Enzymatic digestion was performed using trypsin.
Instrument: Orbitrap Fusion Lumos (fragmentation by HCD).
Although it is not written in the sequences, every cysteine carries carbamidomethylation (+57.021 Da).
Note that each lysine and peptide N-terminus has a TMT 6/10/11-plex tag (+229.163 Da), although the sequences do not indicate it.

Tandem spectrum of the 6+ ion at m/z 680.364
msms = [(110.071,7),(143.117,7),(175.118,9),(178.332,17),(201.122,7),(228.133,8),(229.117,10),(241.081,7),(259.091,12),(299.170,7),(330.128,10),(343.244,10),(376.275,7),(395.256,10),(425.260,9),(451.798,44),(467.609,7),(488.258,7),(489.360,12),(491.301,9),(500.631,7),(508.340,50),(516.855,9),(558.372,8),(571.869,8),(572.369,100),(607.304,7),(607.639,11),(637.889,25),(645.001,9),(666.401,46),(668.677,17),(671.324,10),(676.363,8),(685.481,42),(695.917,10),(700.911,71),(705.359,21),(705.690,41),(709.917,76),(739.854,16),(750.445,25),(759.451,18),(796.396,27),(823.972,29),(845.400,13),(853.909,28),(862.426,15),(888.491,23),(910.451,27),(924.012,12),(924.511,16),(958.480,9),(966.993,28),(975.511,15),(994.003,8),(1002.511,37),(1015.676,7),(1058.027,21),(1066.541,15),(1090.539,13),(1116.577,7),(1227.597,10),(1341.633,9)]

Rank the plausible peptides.
KMALIQMGSVEEAVQALIDLHNHDLGENHHLR 99%

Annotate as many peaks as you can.
y1 at 175.118, y3 at 425.260, y5 at 676.363, y7 at 862.426, y8 at 975.511, y8++ at 488.258, y9 at 1090.539, y10 at 1227.597, y11 at 1341.633, y11++ at 671.324, y12++ at 739.854, y13++ at 796.396, y14++ at 853.909, y15++ at 910.451, y15+++ at 607.304, y16++ at 966.993, y16+++ at 645.001, y17++ at 1002.511, y17+++ at 668.677, y18++ at 1066.541, b3++ at 395.256, b4++ at 451.798, b5 at 1015.676, b5++ at 508.340, b6++ at 572.369, b7++ at 637.889, b8++ at 666.401, b9++ at 709.917, b10++ at 759.451, b11++ at 823.972, b12++ at 888.491, b13++ at 924.012, y7-NH3 at 845.400, y8-NH3 at 958.480, y17-NH3++ at 994.003, y18-NH3++ at 1058.027, b9-H2O++ at 700.911, b10-H2O++ at 750.445, internal-VE-CO at 201.122, internal-VQ at 228.133, internal-VE at 229.117, internal-EE-H2O at 241.081, internal-EE at 259.091, internal-AVQ at 299.170, internal-EEA at 330.128, immonium H at 110.071, y15+++ isotope at 607.639, b13++ isotope at 924.511

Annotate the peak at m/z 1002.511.
What appears at m/z 1002.511 is y17++, namely the last 17 residues (ALIDLHNHDLGENHHLR), charge 2+.